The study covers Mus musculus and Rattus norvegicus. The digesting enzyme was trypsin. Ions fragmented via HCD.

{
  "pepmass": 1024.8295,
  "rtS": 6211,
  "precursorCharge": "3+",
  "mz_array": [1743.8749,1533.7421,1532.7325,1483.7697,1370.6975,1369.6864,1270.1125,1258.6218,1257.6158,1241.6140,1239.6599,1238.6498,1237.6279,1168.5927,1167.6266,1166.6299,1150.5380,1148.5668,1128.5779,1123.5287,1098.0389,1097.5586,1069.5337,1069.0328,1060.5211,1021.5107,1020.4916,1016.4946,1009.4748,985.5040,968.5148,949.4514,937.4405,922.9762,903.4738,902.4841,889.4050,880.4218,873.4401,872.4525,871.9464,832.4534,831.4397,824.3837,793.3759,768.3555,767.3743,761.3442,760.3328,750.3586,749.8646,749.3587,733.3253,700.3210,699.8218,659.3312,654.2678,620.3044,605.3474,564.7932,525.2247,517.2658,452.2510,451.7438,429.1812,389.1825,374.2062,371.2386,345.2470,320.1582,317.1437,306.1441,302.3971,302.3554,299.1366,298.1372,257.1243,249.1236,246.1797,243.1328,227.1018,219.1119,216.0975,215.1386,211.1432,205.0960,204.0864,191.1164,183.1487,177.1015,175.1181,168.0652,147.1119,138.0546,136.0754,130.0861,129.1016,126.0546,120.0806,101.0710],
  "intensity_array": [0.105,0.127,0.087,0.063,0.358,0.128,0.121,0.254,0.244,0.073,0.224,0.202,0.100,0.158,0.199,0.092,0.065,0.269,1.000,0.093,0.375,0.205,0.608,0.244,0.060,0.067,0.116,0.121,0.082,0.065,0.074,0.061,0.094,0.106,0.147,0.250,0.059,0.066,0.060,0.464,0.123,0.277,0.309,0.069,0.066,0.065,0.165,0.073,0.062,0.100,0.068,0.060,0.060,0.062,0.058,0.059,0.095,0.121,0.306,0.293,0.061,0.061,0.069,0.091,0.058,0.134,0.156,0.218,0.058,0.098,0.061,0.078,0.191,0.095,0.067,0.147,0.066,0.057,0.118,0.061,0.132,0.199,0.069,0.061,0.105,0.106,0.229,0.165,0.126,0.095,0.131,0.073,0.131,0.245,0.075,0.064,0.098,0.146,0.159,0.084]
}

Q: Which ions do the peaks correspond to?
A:
* 175.1181 = y(1) +R
* 371.2386 = y(3) +PV
* 605.3474 = y(5) +PH
* 831.4397 = y(7) +PE
* 902.4841 = y(8) +A
* 451.7438 = y(8)++
* 1128.5779 = y(10) +PE
* 564.7932 = y(10)++
* 1257.6158 = y(11) +E
* 1370.6975 = y(12) +L
* 1483.7697 = y(13) +L
* 1020.4916 = y(18)++
* 1069.0328 = y(19)++ +P
* 219.1119 = b(2) +AF
* 320.1582 = b(3) +T
* 620.3044 = y(11)-H2O++
* 1060.5211 = y(19)-NH3++
* 389.1825 = b(4)-H2O
* 760.3328 = b(7)-H2O
* 191.1164 = a(2)
* 298.1372 = int(PEA)
* 299.1366 = int(TSQ-H2O)
* 317.1437 = int(TSQ)
* 525.2247 = int(PPDSQ)
* 654.2678 = int(PPDSQE)
* 101.0710 = Q immonium
* 120.0806 = F immonium
* 452.2510 = y(8)++ iso1
* 832.4534 = y(7) iso1
* 903.4738 = y(8) iso1
* 1069.5337 = y(19)++ iso1
* 1258.6218 = y(11) iso1

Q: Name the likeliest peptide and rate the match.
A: AFTSQGWTGPPDSQELLEPEAPEPHPVR
Confidence: confident, 99%

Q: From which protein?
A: Proline-rich transmembrane protein 3 (Prrt3, Q6PE13, Mus musculus), residues 111 to 138.

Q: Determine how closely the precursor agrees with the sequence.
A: Calculated m/z 1024.8281 implies an error of +1.4 ppm.